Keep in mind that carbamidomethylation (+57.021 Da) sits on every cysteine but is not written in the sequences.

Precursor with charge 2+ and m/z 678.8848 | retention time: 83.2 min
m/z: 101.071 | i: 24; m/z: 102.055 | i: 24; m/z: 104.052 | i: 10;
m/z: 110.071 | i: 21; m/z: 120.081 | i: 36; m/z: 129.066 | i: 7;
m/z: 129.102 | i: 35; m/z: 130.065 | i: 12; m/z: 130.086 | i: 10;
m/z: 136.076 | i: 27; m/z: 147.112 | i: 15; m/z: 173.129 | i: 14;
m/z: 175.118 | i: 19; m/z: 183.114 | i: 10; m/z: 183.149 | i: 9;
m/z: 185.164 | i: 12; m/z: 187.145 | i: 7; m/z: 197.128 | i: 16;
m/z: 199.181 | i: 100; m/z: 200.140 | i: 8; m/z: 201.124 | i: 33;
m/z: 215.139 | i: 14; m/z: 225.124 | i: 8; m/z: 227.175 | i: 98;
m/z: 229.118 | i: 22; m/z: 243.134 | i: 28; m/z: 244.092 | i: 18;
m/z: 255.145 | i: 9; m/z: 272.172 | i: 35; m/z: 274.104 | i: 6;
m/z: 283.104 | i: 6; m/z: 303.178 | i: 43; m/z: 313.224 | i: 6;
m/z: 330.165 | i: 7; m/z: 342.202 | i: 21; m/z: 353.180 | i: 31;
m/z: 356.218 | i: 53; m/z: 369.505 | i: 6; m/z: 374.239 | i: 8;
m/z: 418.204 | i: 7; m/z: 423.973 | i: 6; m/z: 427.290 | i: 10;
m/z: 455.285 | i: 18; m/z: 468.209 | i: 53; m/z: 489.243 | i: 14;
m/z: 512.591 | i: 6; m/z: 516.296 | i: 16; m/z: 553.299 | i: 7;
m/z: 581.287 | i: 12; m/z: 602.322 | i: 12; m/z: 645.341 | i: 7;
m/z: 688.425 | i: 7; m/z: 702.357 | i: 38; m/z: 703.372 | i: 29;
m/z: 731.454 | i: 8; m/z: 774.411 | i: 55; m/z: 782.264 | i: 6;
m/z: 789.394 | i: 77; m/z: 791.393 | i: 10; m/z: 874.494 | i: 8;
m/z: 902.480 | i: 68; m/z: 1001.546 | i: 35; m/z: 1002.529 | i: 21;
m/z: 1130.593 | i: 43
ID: LLEVLSGEMLPR, confident
Mods: none; Molecular formula: C60H105N15O18S; Precursor mass error: +5.0 ppm; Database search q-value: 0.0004; Neutral mass: 1355.755 Da; Order taken from the database: M9-L10
Annotation: 199.181 a2 | 227.175 b2 | 789.394 y7 | 902.480 y8 | 356.218 b3 | 1130.593 y10 | 702.357 y6 | 272.172 y2 | 1001.546 y9 | 201.124 int LS | 243.134 int LE | 102.055 Imm-E | 229.118 int EV | 342.202 int LEV | 175.118 y1 | 455.285 b4 | 516.296 y4 | 173.129 int LS-CO | 215.139 int LE-CO | 183.114 int LS-H2O | 427.290 a4 | 104.052 Imm-M | 255.145 y2-NH3 | 225.124 int LE-H2O | 645.341 y5 | 274.104 int SGE

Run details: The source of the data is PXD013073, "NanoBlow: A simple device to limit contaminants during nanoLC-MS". The sample originates from Mus musculus. The study tests a simple gas-curtain device (NanoBlow) that keeps contaminant ions out of the mass spectrometer inlet during nanoLC-MS. A mouse brain tryptic digest was injected repeatedly at two peptide loads to follow contaminant build-up and peptide identifications over many injections. Recorded for this sample: material: brain tryptic digest; dose: 100 ng peptide injected. The digesting enzyme was trypsin. For these measurements the instrument was Q Exactive and fragmentation was done by HCD.